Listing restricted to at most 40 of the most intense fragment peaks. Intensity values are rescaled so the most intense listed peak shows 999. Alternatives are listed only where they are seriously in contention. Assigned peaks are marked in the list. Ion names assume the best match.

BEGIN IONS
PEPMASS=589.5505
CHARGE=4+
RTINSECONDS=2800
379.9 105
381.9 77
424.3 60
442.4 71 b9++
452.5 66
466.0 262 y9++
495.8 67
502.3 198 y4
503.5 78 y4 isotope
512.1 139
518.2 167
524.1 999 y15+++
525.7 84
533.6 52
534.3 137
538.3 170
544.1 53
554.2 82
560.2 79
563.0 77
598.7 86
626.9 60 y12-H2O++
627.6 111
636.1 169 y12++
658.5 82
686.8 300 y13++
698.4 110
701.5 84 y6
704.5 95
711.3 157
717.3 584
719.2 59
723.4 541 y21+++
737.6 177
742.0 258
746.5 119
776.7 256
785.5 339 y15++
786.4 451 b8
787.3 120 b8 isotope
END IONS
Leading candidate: TSGPSKEVPTTQPDASAAKPRTE (90%)
Precursor error: +0.6 ppm; Share of listed intensity explained: 51%; Cleavages seen: 8 of 22; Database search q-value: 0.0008; From protein: Protein sum2 (sum2, Q9HGL3); Organism: Schizosaccharomyces pombe; Order not shown by the fragments: T1-S2, G3-V8, Q12-D14, A15-A17, A18-K19, P20-E23

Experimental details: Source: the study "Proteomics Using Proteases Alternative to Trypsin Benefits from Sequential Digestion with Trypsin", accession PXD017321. Origin (species): Schizosaccharomyces pombe OY26. Conditions of this sample: strain: oy26; material: whole cell lysate; extract: in-gel digest with GluC. The proteins underwent Glu-C digestion. The instrument was LTQ Orbitrap Elite, and the fragmentation method was CID. Fragment tolerance: 0.5 m/z.